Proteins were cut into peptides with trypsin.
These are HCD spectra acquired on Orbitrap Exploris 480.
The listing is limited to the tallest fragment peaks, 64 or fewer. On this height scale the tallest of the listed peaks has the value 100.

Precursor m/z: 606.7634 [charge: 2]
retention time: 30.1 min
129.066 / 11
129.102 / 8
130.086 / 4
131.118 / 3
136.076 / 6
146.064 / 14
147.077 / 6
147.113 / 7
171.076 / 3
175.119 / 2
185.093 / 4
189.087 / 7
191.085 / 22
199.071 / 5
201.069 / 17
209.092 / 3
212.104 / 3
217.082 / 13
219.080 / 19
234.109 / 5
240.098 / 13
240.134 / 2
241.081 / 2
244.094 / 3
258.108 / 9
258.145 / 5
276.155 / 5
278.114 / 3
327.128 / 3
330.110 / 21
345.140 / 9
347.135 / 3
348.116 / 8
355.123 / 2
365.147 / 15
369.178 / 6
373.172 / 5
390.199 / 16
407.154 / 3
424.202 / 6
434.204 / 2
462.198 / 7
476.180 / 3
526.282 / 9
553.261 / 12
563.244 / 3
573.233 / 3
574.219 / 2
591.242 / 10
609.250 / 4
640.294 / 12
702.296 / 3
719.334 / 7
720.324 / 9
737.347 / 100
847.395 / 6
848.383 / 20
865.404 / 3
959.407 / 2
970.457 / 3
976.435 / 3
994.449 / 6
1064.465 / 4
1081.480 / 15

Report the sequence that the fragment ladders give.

A precursor at m/z 606.7634 with charge 2+ means a neutral mass of 1211.512 Da.

y ladder, starting at 19.018 for water plus a proton, read from the C-terminus:
y1 147.113: +128.095 = K
y2 276.155: +129.042 = E
y3 390.199: +114.044 = N
y4 553.261: +163.062 = Y
y5 640.294: +87.033 = S
y6 737.347: +97.053 = P
y7 865.404: +128.057 = Q
y8 994.449: +129.045 = E
y9 1081.480: +87.031 = S
The gap from the last y ion to the whole peptide (MH+) is 131.04, which corresponds to M

The b ladder begins at 1.007 (a proton) and is read from the N-terminus:
b2 219.080: +218.073 = a gap, perhaps A + M(+15.99), or M + S
b4 476.180: +257.100 = a gap, perhaps A + W, or C(+57.02) + P, or E + Q
b5 573.233: +97.053 = P

The matching peptide is MSEQPSYNEK; 1211.513 Da is its calculated mass.

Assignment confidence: firm
Peak assignments: 129.102 = y1-H2O, 130.086 = y1-NH3, 136.076 = imm Y, 147.113 = y1, 185.093 = internal PS, 189.087 = internal SE-CO, 191.085 = a2, 199.071 = internal SE-H2O, 201.069 = b2-H2O, 217.082 = internal SE, 219.080 = b2, 240.098 = internal EQ-H2O, 244.094 = internal NE, 258.108 = internal EQ, 258.145 = y2-H2O, 276.155 = y2, 278.114 = internal YN, 327.128 = internal SEQ-H2O, 330.110 = b3-H2O, 345.140 = internal SEQ, 347.135 = internal SYN-H2O, 365.147 = internal SYN, 369.178 = y6++, 373.172 = y3-NH3, 390.199 = y3, 407.154 = internal YNE, 424.202 = y7-H2O++, 462.198 = internal PSYN, 476.180 = b4, 553.261 = y4, 573.233 = b5, 591.242 = internal PSYNE, 640.294 = y5, 719.334 = y6-H2O, 720.324 = y6-NH3, 737.347 = y6, 847.395 = y7-H2O, 848.383 = y7-NH3, 865.404 = y7, 976.435 = y8-H2O, 994.449 = y8, 1081.480 = y9